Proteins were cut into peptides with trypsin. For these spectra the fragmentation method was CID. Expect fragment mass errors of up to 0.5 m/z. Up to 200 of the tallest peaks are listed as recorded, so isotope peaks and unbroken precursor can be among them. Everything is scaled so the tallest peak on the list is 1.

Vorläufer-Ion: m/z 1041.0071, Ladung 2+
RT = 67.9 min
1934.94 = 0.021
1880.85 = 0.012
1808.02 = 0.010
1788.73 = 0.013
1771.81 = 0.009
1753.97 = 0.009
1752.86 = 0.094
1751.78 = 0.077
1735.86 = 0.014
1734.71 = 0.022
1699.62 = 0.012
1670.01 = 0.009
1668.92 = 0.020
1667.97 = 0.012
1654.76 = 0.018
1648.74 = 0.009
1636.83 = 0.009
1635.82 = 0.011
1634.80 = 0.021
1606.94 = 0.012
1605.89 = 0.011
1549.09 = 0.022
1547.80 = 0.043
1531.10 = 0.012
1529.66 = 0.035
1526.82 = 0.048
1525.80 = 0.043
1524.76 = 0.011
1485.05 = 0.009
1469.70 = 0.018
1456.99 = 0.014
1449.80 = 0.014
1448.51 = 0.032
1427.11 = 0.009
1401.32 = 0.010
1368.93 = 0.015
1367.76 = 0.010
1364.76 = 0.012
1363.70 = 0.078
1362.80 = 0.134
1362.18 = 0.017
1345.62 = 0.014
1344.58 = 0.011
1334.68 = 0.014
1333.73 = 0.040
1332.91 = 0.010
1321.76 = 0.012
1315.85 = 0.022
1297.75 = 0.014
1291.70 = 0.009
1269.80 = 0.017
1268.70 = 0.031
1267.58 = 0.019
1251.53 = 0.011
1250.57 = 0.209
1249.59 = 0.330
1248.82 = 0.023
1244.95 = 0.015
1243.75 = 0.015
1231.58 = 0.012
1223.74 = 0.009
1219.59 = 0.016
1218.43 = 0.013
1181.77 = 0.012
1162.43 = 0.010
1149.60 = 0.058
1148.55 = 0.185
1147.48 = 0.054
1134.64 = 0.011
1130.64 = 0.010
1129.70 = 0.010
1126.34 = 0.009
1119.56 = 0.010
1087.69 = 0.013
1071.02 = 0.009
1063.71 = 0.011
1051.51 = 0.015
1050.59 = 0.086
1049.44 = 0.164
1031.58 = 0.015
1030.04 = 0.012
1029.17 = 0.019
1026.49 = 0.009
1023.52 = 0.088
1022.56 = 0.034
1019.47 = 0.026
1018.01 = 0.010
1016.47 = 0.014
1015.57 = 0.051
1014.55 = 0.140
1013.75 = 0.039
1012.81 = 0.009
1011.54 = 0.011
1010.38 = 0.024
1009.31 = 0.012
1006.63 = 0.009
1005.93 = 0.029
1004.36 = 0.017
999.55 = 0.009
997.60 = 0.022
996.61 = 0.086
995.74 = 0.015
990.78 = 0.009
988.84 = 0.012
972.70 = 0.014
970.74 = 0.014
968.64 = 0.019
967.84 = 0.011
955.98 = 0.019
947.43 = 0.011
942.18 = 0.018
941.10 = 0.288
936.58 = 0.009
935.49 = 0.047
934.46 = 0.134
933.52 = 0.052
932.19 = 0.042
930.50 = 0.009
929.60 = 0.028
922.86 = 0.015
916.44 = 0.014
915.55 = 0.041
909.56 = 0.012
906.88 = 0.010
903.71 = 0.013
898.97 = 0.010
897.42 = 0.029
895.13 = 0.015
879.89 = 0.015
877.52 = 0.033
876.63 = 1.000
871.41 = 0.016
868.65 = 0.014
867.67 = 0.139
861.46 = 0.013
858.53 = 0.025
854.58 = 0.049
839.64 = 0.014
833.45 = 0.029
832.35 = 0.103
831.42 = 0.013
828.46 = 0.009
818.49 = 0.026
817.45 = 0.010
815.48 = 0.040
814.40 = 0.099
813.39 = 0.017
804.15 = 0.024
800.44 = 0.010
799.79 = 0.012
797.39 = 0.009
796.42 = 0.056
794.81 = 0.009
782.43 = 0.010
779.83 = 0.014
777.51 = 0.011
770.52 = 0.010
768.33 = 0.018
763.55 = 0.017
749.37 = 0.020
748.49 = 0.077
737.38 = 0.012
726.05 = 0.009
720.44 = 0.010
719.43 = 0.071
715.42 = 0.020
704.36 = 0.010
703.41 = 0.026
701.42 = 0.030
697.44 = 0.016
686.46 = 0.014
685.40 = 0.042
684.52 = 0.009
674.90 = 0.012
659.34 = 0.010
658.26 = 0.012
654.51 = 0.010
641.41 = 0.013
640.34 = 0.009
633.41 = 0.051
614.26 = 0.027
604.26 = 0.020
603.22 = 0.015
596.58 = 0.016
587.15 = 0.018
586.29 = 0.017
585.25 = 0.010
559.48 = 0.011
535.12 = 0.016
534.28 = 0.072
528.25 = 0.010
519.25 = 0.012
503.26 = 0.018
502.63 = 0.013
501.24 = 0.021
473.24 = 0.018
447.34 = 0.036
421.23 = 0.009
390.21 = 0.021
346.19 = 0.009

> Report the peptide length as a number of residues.
The peptide is 18 residues long.

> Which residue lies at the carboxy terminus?
That is lysine (K).

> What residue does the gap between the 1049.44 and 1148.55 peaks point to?
The step is 99.11; valine (V) has residue mass 99.07 and matches it.

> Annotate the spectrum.
876.63 y15(2+), 1249.59 y11, 941.10 y16(2+), 1250.57 y11 M+1, 1148.55 y10, 1049.44 y9, 1014.55 b9-H2O, 867.67 y15-H2O(2+), 934.46 y8, 1362.80 y12, 832.35 b7, 814.40 b7-H2O, 1752.86 y15 M+1, 1050.59 y9 M+1, 1363.70 y12 M+1, 1751.78 y15, 748.49 y7, 534.28 y5, 719.43 b6, 1149.60 y10 M+1, 1147.48 b10, 933.52 b8, 633.41 y6, 1015.57 b9-H2O M+1, 1526.82 y13 M+1, 935.49 y8 M+1, 1547.80 b13, 1525.80 y13, 915.55 b8-H2O, 815.48 b7-H2O M+1, 1333.73 b11, 447.34 y4, 1529.66 b13-H2O, 1448.51 b12, 701.42 b6-H2O, 833.45 b7 M+1, 1934.94 b17, 1634.80 b14, 749.37 y7 M+1, 535.12 y5 M+1, 1334.68 b11 M+1, 916.44 b8-H2O M+1, 1635.82 b14 M+1, 720.44 b6 M+1

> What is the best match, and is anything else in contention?
TVEPEYLTVDWDVSTAQK
Match probability: 99%
Runners-up: none

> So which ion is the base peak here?
m/z 876.63 is identified as y15(2+), representing the last 15 residues (PEYLTVDWDVSTAQK), charge 2+.

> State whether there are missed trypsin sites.
Missed sites: 0.

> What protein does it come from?
Glutamine--fructose-6-phosphate aminotransferase [isomerizing] (SAMN02745229_01446, A0A1M5YFY5, Butyrivibrio fibrisolvens), residues 227 to 244.